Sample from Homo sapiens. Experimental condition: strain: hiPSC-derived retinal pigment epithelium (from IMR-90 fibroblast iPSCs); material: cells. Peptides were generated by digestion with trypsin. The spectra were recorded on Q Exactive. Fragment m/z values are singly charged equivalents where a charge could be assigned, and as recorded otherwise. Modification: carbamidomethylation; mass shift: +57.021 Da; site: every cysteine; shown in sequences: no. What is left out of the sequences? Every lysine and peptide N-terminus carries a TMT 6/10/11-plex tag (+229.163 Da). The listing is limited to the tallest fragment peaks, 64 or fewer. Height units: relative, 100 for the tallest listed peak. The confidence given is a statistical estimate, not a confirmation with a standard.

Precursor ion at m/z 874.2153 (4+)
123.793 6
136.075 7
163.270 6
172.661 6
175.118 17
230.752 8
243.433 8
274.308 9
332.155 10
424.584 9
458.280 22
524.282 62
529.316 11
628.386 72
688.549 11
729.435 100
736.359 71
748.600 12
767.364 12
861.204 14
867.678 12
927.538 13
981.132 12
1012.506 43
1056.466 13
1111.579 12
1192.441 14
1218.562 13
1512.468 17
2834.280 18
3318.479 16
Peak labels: 175.12 [y1] | 524.28 [y4] | 736.36 [y6] | 1012.51 [y8] | 1111.58 [y9] | 458.28 [b2] | 529.32 [b3] | 628.39 [b4] | 729.44 [b5] | 927.54 [b7] | 136.08 [Y immonium]
Putative peptide: IDAVTPTLGSSNNQLNSSLLQVYIPDYSVR
Probability correct: 90%
Mods: only the fixed ones
Formula: C151[13C]4H250N39[15N]O51
Precursor error: +0.5 ppm
Cleavages seen: 10 of 29
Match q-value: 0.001
Neutral mass: 3492.832 Da
Order not shown by the fragments: I1-D2, P6-T7, L8-Q21, Y23-I24, P25-D26, Y27-V29